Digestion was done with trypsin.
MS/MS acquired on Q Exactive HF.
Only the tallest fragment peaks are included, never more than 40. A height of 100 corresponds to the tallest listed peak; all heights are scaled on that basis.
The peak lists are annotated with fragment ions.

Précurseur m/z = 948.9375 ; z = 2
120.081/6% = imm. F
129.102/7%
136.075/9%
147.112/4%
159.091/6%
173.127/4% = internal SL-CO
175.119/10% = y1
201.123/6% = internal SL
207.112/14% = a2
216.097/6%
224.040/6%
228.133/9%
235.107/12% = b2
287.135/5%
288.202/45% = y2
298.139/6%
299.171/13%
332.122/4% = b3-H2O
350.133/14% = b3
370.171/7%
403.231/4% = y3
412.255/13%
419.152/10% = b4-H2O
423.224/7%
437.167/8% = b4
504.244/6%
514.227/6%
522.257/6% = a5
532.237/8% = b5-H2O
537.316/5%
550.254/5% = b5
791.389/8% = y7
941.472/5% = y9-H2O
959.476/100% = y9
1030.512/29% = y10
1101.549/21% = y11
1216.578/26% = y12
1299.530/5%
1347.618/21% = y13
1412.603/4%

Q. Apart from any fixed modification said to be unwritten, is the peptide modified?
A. Negative.

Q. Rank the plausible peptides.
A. SFDSLMDAAPAGTTEDIR
Certainty: 0.99

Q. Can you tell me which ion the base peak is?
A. That's y9 at m/z 959.476, in other words the last 9 residues (PAGTTEDIR), charge 1+.

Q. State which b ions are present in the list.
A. b2, b3, b4 and b5.

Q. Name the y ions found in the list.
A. y1, y2, y3, y7, y9, y10, y11, y12 and y13.